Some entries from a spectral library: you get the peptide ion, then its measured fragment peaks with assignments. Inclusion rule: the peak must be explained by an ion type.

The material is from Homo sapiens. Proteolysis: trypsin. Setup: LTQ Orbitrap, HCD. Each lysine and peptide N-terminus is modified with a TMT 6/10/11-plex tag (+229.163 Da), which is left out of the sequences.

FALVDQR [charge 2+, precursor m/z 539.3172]
303.178 ; intensité 100 y2
230.170 ; intensité 42 tag ion
561.360 ; intensité 31 b3
448.276 ; intensité 31 b2
775.456 ; intensité 25 b5
175.119 ; intensité 23 y1
286.151 ; intensité 17 y2-NH3
377.239 ; intensité 17 b1
349.244 ; intensité 10 a1
660.430 ; intensité 9 b4
285.167 ; intensité 7 y2-H2O
158.093 ; intensité 6 y1-NH3
420.281 ; intensité 6 a2
112.087 ; intensité 5 immonium R-NH3
533.366 ; intensité 5 a3
701.394 ; intensité 4 y6
157.109 ; intensité 4 y1-H2O
244.093 ; intensité 3 DQ internal
401.179 ; intensité 3 y3-NH3
120.081 ; intensité 3 immonium F
185.128 ; intensité 2 AL internal
632.433 ; intensité 2 a4
418.204 ; intensité 2 y3
630.358 ; intensité 2 y5
157.134 ; intensité 1 AL-CO internal
215.103 ; intensité 1 VD internal
517.275 ; intensité 1 y4
Reliability: 99%